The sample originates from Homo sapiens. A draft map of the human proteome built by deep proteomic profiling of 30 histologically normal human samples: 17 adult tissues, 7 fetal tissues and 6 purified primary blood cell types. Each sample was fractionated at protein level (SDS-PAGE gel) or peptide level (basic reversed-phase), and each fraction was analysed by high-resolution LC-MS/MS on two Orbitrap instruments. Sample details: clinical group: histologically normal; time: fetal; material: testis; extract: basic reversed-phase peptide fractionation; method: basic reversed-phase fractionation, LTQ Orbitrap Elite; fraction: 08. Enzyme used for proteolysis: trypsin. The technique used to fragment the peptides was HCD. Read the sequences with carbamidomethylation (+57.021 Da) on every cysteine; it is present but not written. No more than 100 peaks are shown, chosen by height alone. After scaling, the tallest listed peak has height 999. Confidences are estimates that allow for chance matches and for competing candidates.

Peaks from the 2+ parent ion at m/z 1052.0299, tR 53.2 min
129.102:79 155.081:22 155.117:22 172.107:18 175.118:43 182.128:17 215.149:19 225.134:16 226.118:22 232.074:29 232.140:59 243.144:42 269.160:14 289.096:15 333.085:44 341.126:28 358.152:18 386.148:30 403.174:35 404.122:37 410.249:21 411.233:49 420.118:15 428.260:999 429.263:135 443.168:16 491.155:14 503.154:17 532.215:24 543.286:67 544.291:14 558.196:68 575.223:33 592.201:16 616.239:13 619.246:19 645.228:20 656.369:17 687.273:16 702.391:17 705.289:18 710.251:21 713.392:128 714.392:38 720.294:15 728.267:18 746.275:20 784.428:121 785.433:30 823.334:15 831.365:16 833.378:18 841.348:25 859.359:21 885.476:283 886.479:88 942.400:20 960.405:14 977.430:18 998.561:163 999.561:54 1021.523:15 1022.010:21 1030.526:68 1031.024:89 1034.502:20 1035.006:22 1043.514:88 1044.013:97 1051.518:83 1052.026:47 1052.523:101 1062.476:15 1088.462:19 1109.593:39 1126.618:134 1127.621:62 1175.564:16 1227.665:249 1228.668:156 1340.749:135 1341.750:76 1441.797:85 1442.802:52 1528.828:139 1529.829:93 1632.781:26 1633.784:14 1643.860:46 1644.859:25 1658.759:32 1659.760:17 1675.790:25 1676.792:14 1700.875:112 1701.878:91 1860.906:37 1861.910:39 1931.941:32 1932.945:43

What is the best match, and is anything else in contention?
(carb)-KACGDSTLTQITAGLDPVGR (99%)

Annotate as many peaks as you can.
428.260 y4, 885.476 y9, 1227.665 y12, 998.561 y10, 1228.668 y12 isotope, 1528.828 y15, 429.263 y4 isotope, 1340.749 y13, 1126.618 y11, 713.392 y7, 784.428 y8, 1700.875 y17, 1052.523 p++ isotope, 1044.013 p-NH3++ isotope, 1529.829 y15 isotope, 1701.878 y17 isotope, 886.479 y9 isotope, 1043.514 p-NH3++, 1441.797 y14, 1341.750 y13 isotope, 558.196 b5-NH3, 543.286 y5, 1127.621 y11 isotope, 232.140 y2, 999.561 y10 isotope, 1442.802 y14 isotope, 411.233 y4-NH3, 1052.026 p++, 1643.860 y16, 333.085 CGD internal, 175.118 y1, 1932.945 y19 isotope, 243.144 b2, 1861.910 y18 isotope, 1109.593 y11-NH3, 714.392 y7 isotope, 404.122 ACGD internal, 1860.906 y18, 403.174 b3, 575.223 b5, 1931.941 y19, 1658.759 b16-NH3, 785.433 y8 isotope, 386.148 b3-NH3, 232.074 AC internal, 1675.790 b16, 1644.859 y16 isotope, 226.118 b2-NH3, 410.249 y4-H2O, 859.359 b8-NH3, 645.228 b6-NH3, 746.275 b7-NH3, 1088.462 b10-NH3, 215.149 a2, 172.107 b1, 977.430 b9, 656.369 y6, 1659.760 b16-NH3 isotope, 225.134 b2-H2O, 443.168 b4-NH3, 420.118 CGDS internal, 289.096 ACG internal, 960.405 b9-NH3, 544.291 y5 isotope, 1676.792 b16 isotope

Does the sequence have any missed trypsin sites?
Count: 1. Location: after K1.

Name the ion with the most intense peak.
The ion y4 gives the peak at m/z 428.260; it corresponds to the last 4 residues (PVGR), charge 1+.

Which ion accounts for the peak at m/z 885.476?
The peak at m/z 885.476 is assigned to y9, which represents the last 9 residues (TAGLDPVGR), charge 1+.

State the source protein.
Guanine nucleotide-binding protein G(I)/G(S)/G(T) subunit beta-2 (GNB2, P62879), residues 23 to 42.